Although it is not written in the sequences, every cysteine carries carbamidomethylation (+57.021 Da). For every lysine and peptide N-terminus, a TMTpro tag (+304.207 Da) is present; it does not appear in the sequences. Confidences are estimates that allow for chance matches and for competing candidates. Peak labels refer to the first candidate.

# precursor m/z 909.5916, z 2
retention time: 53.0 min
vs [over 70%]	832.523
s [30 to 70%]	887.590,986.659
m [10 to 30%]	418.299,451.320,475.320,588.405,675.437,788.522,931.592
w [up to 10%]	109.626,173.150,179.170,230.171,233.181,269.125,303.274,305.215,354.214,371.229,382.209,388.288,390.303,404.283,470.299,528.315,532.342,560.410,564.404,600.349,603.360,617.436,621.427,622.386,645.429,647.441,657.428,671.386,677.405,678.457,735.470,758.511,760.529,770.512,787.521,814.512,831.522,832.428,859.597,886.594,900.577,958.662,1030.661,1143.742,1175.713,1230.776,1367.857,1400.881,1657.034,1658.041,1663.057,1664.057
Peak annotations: [(269.125, "int. PGGG"), (305.215, "whole tag"), (371.229, "int. GLSL"), (382.209, "int. PGGGI"), (390.303, "a1+"), (418.299, "b1+"), (451.320, "y1+"), (475.320, "b2+"), (560.410, "a3+"), (564.404, "y2+"), (588.405, "b3+"), (621.427, "y3+"), (647.441, "a4+"), (657.428, "b4-H2O+"), (675.437, "b4+"), (735.470, "y5+"), (760.529, "a5+"), (770.512, "b5-H2O+"), (788.522, "b5+"), (832.523, "y6+"), (859.597, "a6+"), (887.590, "b6+"), (900.577, "parent-H2O++"), (931.592, "y7+"), (958.662, "a7+"), (986.659, "b7+"), (1030.661, "y8+"), (1143.742, "y9+"), (1230.776, "y10+"), (1367.857, "b12+"), (1400.881, "y12+")]
Putative peptide: LGLSLVVPGGGIK (prob. 0.99)
Elemental formula: C72[13C]14H150N16[15N]4O21 | Monoisotopic mass: 1817.1636 Da | Error: +2.8 ppm | Taxon: Homo sapiens | Neutral mass: 1817.169 Da | Order taken from the database: none

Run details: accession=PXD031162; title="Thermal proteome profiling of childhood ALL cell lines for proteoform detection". Organism: Homo sapiens. Sample conditions: material: cells; health: childhood B cell precursor acute lymphoblastic leukemia; extract: soluble protein after heat treatment; fraction: 56. The protease here was trypsin. Measured on Q Exactive HF (HCD).